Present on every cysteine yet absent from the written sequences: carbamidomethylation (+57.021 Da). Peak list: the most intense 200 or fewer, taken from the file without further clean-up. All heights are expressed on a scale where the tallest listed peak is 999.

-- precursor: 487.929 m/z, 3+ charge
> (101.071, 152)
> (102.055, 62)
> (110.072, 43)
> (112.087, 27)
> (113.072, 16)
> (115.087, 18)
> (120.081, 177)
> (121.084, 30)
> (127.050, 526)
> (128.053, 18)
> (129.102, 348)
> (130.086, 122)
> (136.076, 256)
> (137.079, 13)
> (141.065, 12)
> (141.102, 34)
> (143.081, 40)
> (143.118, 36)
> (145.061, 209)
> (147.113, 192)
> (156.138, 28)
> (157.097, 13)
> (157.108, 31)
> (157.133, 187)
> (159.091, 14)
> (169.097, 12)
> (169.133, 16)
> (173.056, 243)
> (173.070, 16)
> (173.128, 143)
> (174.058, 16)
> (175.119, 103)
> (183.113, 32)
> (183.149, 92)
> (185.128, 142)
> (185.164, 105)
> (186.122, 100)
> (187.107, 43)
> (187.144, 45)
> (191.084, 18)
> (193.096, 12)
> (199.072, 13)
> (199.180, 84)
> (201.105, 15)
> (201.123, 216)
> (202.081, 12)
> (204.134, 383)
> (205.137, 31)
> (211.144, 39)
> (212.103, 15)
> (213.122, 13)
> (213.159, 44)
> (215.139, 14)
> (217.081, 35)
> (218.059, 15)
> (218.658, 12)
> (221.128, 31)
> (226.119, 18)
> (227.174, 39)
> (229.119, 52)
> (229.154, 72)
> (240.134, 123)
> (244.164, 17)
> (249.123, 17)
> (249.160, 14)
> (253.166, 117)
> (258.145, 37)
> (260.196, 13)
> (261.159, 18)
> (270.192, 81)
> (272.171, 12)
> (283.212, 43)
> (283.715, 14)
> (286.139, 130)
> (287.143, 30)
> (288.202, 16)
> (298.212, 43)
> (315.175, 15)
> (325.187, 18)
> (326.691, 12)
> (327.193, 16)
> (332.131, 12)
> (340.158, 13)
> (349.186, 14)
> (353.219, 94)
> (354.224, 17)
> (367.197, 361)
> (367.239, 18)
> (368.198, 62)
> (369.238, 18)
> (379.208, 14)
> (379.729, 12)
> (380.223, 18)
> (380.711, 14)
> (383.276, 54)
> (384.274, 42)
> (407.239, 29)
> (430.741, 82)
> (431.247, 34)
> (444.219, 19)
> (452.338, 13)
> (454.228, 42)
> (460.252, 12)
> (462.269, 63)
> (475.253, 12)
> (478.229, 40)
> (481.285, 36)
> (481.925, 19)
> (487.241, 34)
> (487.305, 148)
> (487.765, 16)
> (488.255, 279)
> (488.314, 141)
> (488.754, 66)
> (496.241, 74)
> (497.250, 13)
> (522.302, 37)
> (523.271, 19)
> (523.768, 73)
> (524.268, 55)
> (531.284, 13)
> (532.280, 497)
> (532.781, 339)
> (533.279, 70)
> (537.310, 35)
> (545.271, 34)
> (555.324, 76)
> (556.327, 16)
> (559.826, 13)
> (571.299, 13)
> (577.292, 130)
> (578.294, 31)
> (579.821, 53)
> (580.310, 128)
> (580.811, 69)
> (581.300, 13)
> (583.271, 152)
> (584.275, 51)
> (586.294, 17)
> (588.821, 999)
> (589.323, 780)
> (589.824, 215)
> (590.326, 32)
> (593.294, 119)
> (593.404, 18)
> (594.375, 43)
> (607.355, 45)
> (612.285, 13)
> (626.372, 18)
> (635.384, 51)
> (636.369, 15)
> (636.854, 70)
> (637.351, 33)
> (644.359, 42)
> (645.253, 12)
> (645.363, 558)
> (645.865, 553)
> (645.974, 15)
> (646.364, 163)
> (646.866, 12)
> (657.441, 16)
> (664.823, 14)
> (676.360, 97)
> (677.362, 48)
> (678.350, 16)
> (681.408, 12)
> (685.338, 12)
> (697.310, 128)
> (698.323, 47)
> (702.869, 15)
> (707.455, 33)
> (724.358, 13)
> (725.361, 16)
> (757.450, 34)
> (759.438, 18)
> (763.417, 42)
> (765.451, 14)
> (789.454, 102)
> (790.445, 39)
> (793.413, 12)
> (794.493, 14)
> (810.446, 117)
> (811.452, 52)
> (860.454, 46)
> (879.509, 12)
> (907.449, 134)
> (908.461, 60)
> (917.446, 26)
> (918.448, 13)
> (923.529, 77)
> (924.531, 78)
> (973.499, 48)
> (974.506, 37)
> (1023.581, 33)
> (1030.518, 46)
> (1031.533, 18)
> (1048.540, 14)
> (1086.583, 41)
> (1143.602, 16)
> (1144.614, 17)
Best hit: GDLLRPLNSEYGK - 50%; or GDILRPLNSEYGK - 50%
The I/L forms fit the peaks equally well.
Neutral mass: 1460.765 Da
Annotation (best match): immonium E 102.055; immonium R-NH3 112.087; y1-H2O+ 129.102; y1-NH3+ 130.086; immonium Y 136.076; immonium Y isotope 137.079; a2+ 145.061; y1+ 147.113; b2+ 173.056; b2+ isotope 174.058; int PL-CO 183.149; y2-H2O+ 186.122; y2-NH3+ 187.107; int SE-H2O 199.072; int LL-CO 199.180; int DL-CO 201.123; int NS 202.081; y2+ 204.134; y2+ isotope 205.137; int PL 211.144; int SE 217.081; int LL 227.174; int DL 229.119; a3+ 258.145; int LR 270.192; b3+ 286.139; b3+ isotope 287.143; int PLN 325.187; b6++ 326.691; y6-H2O++ 340.158; y3-H2O+ 349.186; y3+ 367.197; y3+ isotope 368.198; int LLR 383.276; y8++ 454.228; b9-NH3++ 475.253; y4-H2O+ 478.229; int RPLN 481.285; parent-H2O+++ 481.925; y4+ 496.241; y9-H2O++ 523.271; y9-NH3++ 523.768; y9-NH3++ isotope 524.268; y9++ 532.280; y9++ isotope 532.781; y9++ 2nd isotope 533.279; b5-H2O+ 537.310; b5+ 555.324; b5+ isotope 556.327; y10-H2O++ 579.821; y10-NH3++ 580.310; y10-NH3++ isotope 580.811; y5+ 583.271; y5+ isotope 584.275; y10++ 588.821; y10++ isotope 589.323; y10++ 2nd isotope 589.824; y10++ 3rd isotope 590.326; y11-NH3++ 636.854; y11-NH3++ isotope 637.351; y11++ 645.363; y11++ isotope 645.865; y11++ 2nd isotope 646.364; y11++ 3rd isotope 646.866; y6+ 697.310; b8+ 879.509; y8+ 907.449

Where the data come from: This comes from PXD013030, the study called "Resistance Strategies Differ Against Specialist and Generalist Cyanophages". Experimental condition: organism: Synechococcus; treatment: cyanophage infection. Peptides were produced with trypsin as the protease. MS/MS on Q Exactive, fragmentation by HCD.